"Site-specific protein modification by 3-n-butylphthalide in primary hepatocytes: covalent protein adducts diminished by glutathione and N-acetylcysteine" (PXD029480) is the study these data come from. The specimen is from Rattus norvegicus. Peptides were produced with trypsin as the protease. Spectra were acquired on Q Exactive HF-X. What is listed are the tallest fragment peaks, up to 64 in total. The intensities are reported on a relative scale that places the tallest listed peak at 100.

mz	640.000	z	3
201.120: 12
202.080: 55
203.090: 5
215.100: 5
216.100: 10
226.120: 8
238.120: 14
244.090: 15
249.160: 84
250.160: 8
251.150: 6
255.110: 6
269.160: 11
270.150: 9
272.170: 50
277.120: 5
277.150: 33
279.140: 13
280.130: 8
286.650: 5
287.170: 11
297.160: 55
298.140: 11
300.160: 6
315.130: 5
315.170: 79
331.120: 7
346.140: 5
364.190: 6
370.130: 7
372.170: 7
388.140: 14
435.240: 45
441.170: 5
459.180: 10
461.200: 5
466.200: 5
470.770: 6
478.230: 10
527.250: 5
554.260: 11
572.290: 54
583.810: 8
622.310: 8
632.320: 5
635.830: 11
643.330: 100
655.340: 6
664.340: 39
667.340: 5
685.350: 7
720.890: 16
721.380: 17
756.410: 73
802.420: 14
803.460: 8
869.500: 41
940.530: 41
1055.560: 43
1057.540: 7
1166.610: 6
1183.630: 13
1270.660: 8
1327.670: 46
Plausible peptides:
#1 NSIYIGSQDALIAHYPR (0.99)
Calculated monoisotopic mass: 1916.9745 Da
Matched intensity: 69%
Backbone bonds with an ion: 14 of 16
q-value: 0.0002
Protein: Splicing factor 3B subunit 1 (Sf3b1, G3V7T6)
Residues: 1270-1286
Organism: Rattus norvegicus
Cleavage: one end was not made by the enzyme
Residues the ladder does not order: N1-S2, P16-R17
Fragment matches: 202.08 b2+, 244.09 int(QD), 272.17 y2+, 286.65 y4++, 287.17 a3+, 297.16 b3-H2O+, 298.14 b3-NH3+, 315.13 int(QDA), 315.17 b3+, 435.24 y3+, 461.20 b4-NH3+, 470.77 y8++, 478.23 b4+, 572.29 y4+, 583.81 y10-NH3++, 635.83 y11++, 643.33 y5+, 655.34 y12-H2O++, 664.34 y12++, 720.89 y13++, 756.41 y6+, 802.42 y14++, 869.50 y7+, 940.53 y8+, 1055.56 y9+, 1166.61 y10-NH3+, 1183.63 y10+, 1270.66 y11+, 1327.67 y12+